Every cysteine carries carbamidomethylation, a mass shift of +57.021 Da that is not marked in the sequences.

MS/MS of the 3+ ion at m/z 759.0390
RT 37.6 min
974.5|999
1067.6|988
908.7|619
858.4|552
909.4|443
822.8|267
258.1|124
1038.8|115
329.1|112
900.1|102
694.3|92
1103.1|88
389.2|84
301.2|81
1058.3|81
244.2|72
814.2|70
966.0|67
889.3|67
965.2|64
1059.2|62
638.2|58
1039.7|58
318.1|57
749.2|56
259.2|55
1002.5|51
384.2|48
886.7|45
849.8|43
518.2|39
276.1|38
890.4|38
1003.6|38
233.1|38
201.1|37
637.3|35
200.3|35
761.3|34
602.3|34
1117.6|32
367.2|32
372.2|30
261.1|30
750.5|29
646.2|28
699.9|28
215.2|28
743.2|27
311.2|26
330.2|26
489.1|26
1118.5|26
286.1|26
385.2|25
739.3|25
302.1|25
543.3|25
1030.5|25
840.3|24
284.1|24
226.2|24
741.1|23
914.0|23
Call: AAGEMTAEQLRDIENQEITR
Estimated confidence: high
Modifications: none
Monoisotopic mass: 2274.0910 Da
Precursor mass error: +1.8 ppm
Share of listed intensity explained: 35%
Protein match: Uncharacterized protein YxjH (yxjH, P42319)
Position in protein: 42-61
Taxon: Bacillus subtilis
Precursor neutral mass: 2274.095 Da
Ion assignments:
276.1	y2
389.2	y3
518.2	y4
1117.6	y9
822.8	y13^2
858.4	y14^2
908.7	y15^2
1038.8	y17^2
329.1	b4
761.3	b8
258.1	y2-H2O
311.2	b4-H2O
301.2	a4
694.3	b13^2 or y11^2
1058.3	y18-H2O^2 or y18-NH3^2
1118.5	y9 iso1

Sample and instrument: The biological source of the sample is Bacillus subtilis subsp. subtilis NCIB 3610 = ATCC 6051 = DSM 10. Experimental condition: strain: NCIB 3610; material: pellicle biofilm cells; time: 28 h. Proteolytic enzyme: trypsin. How were the ions fragmented? By HCD. Fragment tolerance: 0.5 m/z.